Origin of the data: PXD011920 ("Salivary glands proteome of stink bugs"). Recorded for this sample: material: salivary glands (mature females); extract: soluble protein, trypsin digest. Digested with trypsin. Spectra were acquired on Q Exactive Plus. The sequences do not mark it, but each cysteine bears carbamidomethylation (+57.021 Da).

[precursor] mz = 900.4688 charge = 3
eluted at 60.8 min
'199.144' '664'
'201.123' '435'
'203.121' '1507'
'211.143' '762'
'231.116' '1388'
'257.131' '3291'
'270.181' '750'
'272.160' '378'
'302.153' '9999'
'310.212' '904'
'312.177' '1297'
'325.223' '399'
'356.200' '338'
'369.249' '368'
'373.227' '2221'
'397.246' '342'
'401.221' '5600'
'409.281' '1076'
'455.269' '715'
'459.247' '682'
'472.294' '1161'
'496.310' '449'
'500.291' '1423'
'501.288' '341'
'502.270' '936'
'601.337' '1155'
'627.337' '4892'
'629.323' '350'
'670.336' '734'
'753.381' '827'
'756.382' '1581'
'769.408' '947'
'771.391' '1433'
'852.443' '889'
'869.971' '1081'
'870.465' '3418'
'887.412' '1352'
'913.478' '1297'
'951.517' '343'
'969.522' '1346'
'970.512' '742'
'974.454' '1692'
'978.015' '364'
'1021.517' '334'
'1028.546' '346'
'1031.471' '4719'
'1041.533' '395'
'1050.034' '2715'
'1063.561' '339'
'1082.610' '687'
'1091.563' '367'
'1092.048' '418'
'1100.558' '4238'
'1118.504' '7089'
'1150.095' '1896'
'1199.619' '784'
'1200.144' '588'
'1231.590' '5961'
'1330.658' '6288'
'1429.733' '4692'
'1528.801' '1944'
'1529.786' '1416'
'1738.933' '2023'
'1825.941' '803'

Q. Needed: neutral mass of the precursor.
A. 2698.385 Da, the result of (m/z minus 1.00728) times 3.

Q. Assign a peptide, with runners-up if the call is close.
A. GLMVVTGSESPIVVVLSGSMEPAFHR 0.99

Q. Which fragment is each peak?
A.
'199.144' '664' int VV
'201.123' '435' int VT
'203.121' '1507' int MV-CO
'211.143' '762' int PI
'231.116' '1388' int MV
'257.131' '3291' y4-NH3++
'270.181' '750' ?
'272.160' '378' ?
'302.153' '9999' b3
'310.212' '904' int PIV
'312.177' '1297' y2
'325.223' '399' ?
'356.200' '338' ?
'369.249' '368' ?
'373.227' '2221' a4
'397.246' '342' int SPIV
'401.221' '5600' b4
'409.281' '1076' int PIVV
'455.269' '715' ?
'459.247' '682' y3
'472.294' '1161' a5
'496.310' '449' ?
'500.291' '1423' b5
'501.288' '341' ?
'502.270' '936' ?
'601.337' '1155' b6
'627.337' '4892' y5
'629.323' '350' ?
'670.336' '734' ?
'753.381' '827' ?
'756.382' '1581' y6
'769.408' '947' ?
'771.391' '1433' ?
'852.443' '889' ?
'869.971' '1081' y16++
'870.465' '3418' ?
'887.412' '1352' y7
'913.478' '1297' y17++
'951.517' '343' ?
'969.522' '1346' ?
'970.512' '742' ?
'974.454' '1692' y8
'978.015' '364' y18++
'1021.517' '334' y19++
'1028.546' '346' ?
'1031.471' '4719' y9
'1041.533' '395' y20-NH3++
'1050.034' '2715' y20++
'1063.561' '339' ?
'1082.610' '687' ?
'1091.563' '367' y21-H2O++
'1092.048' '418' y21-NH3++
'1100.558' '4238' y21++
'1118.504' '7089' y10
'1150.095' '1896' y22++
'1199.619' '784' y23++
'1200.144' '588' ?
'1231.590' '5961' y11
'1330.658' '6288' y12
'1429.733' '4692' y13
'1528.801' '1944' y14
'1529.786' '1416' ?
'1738.933' '2023' y16
'1825.941' '803' y17

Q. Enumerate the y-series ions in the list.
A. y2, y3, y5, y6, y7, y8, y9, y10, y11, y12, y13, y14, y16, y17, y18, y19, y20, y21, y22 and y23.

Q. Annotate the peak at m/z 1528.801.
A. m/z 1528.801 corresponds to y14, i.e. the last 14 residues (VVVLSGSMEPAFHR), charge 1+.

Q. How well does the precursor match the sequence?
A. +0.9 ppm, based on a calculated m/z of 900.4680.